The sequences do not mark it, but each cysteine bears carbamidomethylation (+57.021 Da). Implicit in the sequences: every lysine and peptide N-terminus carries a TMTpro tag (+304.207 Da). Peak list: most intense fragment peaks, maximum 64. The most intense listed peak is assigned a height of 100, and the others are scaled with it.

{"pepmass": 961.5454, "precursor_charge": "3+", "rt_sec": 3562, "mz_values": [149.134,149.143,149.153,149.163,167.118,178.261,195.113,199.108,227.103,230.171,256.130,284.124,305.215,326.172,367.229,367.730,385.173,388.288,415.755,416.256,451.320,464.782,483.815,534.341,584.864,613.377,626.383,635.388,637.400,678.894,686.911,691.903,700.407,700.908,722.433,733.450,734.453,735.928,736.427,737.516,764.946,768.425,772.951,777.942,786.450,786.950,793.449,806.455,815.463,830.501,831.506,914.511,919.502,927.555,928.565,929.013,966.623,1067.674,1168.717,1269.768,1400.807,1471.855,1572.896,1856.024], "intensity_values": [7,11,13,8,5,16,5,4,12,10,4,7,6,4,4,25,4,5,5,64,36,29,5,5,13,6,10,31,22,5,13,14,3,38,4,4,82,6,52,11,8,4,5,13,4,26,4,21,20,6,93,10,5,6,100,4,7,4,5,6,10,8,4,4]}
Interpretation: KTQTTTMATGPEVPPPWK
Probability: 0.99
Lower-ranked matches: none in contention
Molecular formula: C112[13C]21H215N25[15N]6O36S; Precursor error: -1.7 ppm; Matched intensity: 83%; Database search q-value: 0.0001; Source protein: Titin (Ttn, A2ASS6); Position in protein: 328-345; Neutral mass: 2881.614 Da; Order taken from the database: T2-Q3, P11-E12
Ion assignments: 451.32 is y1 | 637.40 is y2 | 734.45 is y3 | 367.73 is y3^2 | 831.51 is y4 | 416.26 is y4^2 | 928.57 is y5 | 464.78 is y5^2 | 737.52 is b1 | 966.62 is b3 | 483.82 is b3^2 | 1067.67 is b4 | 534.34 is b4^2 | 1168.72 is b5 | 584.86 is b5^2 | 1269.77 is b6 | 635.39 is b6^2 | 1400.81 is b7 | 700.91 is b7^2 | 1471.86 is b8 | 736.43 is b8^2 | 1572.90 is b9 | 786.95 is b9^2 | 815.46 is b10^2 | 1856.02 is b12 | 626.38 is b6-H2O^2 | 691.90 is b7-H2O^2 | 777.94 is b9-H2O^2 | 806.46 is b10-H2O^2 | 919.50 is b12-H2O^2 | 167.12 is int PP-CO | 195.11 is int PP | 199.11 is int PE-CO | 227.10 is int PE | 256.13 is int TGP | 284.12 is int GPE | 326.17 is int PEV | 385.17 is int TGPE | 305.22 is intact tag

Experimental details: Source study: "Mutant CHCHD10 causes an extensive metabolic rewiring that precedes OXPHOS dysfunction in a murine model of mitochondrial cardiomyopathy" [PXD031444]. The sample was taken from Mus musculus. Digestion of the proteins employed trypsin. The spectra come from Orbitrap Fusion Lumos, and fragmentation was by HCD.